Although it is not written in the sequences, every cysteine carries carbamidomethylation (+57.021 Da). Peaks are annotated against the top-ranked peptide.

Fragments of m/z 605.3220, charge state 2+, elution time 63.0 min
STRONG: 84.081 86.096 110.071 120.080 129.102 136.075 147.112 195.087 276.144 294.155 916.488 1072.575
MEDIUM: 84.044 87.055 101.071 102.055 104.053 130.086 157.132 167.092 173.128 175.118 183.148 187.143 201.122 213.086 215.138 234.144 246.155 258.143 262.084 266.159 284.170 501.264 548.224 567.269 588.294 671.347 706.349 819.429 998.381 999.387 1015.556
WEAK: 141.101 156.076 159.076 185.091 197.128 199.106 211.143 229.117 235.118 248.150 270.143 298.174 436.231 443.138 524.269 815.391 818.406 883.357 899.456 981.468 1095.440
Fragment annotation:
ion	m/z
Imm-E-H2O	84.044
Imm-L/I	86.096
Imm-E	102.055
Imm-M	104.053
Imm-H	110.071
a2	167.092
IS-CO internal	173.128
y1	175.118
PI-CO internal	183.148
b2	195.087
VP internal	197.128
IS internal	201.122
PI internal	211.143
y2	246.155
a3	266.159
b3-H2O	276.144
b3	294.155
PIS internal	298.174
y6	706.349
y7	819.429
y8-NH3	899.456
y8	916.488
y9	1015.556
y10	1072.575
Call: HGVPISMLEAR
Conf.: near certain
Formula: C52H88N16O15S | Mass error: -3.4 ppm

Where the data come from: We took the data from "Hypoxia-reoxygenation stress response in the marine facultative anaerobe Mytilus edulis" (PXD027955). In terms of species, the sample is from Mytilus edulis. The sample: material: digestive gland mitochondria; extract: phosphoprotein enrichment; treatment: hypoxia-reoxygenation (10 min anoxia, 15 min reoxygenation). The protease used was trypsin. Instrument of acquisition: Q Exactive.